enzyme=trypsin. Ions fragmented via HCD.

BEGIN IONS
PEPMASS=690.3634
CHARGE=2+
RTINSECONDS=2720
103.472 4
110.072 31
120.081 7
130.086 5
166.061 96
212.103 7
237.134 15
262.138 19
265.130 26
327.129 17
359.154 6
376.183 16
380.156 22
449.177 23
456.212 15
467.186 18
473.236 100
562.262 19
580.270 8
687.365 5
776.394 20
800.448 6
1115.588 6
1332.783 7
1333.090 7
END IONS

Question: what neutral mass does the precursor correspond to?
Taking the proton mass 1.00728 off the m/z and then multiplying by 2 gives 1378.712 Da.

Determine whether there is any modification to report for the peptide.
Yes, namely formylation on the N-terminus.

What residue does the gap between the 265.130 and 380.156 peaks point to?
Peak-to-peak difference 115.026; matches aspartate (D), residue mass 115.027.

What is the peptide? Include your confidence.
{"(+27.99)-HVDSLITIPNDK": "90%"}

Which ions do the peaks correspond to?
{"110.072": "Imm-H", "130.086": "y1-NH3", "166.061": "b1", "212.103": "internal-PN", "237.134": "a2", "262.138": "y2", "265.130": "b2", "327.129": "internal-PND", "359.154": "y3-NH3", "376.183": "y3", "380.156": "b3", "449.177": "b4-H2O", "456.212": "y4-NH3", "467.186": "b4", "473.236": "y4", "562.262": "b5-H2O", "580.270": "b5", "687.365": "y6", "776.394": "b7-H2O", "800.448": "y7", "1115.588": "y10"}

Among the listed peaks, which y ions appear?
y2, y3, y4, y6, y7 and y10.

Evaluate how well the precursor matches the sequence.
That is an error of +2.2 ppm, since the calculated m/z is 690.3619.

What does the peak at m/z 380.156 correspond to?
m/z: 380.156 | Ion: b3 | Description: the first 3 residues (HVD), charge 1+